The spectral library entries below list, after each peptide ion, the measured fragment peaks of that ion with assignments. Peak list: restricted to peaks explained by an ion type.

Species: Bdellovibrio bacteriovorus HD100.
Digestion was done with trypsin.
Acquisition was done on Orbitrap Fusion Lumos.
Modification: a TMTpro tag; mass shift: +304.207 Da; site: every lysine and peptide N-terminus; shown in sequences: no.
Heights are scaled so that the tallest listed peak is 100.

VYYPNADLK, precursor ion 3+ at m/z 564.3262
136.075	44	immonium Y
212.102	28	int. PN
283.139	7	int. PNA
305.213	16	tag ion
376.287	11	a1
398.167	19	int. PNAD
404.282	50	b1
451.319	93	y1
481.286	3	y6++
539.350	8	a2
567.345	100	b2
679.430	25	y3
702.412	25	a3
730.408	90	b3
750.466	14	y4
847.488	1	y5-NH3
864.509	8	y5
941.505	4	b5
944.533	2	y6-NH3
961.564	3	y6
1110.539	2	b7-NH3
1127.571	3	b7
Assignment confidence: firm

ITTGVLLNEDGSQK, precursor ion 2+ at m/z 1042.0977
305.214	34	tag ion
390.303	43	a1
418.298	100	b1
451.319	63	y1
501.334	4	b2-H2O
519.345	37	b2
562.351	6	y2-NH3
579.377	22	y2
602.382	6	b3-H2O
620.393	30	b3
666.410	16	y3
677.414	49	b4
723.431	97	y4
748.488	23	a5
776.482	87	b5
838.458	30	y5
889.567	74	b6
949.489	7	y6-H2O
967.497	26	y6
974.658	4	a7
1002.651	41	b7
1033.092	18	parent-H2O++
1033.587	31	parent-NH3++
1064.518	5	y7-NH3
1081.543	49	y7
1116.693	18	b8
1176.618	4	y8-H2O
1194.627	39	y8
1245.736	18	b9
1307.711	44	y9
1360.764	38	b10
1406.781	8	y10
1417.788	6	b11
1463.800	18	y11
1504.820	11	b12
1564.842	14	y12
1614.864	5	b13-H2O
1632.870	9	b13
1647.892	4	y13-H2O
1648.875	5	y13-NH3
1665.892	35	y13
Assignment confidence: firm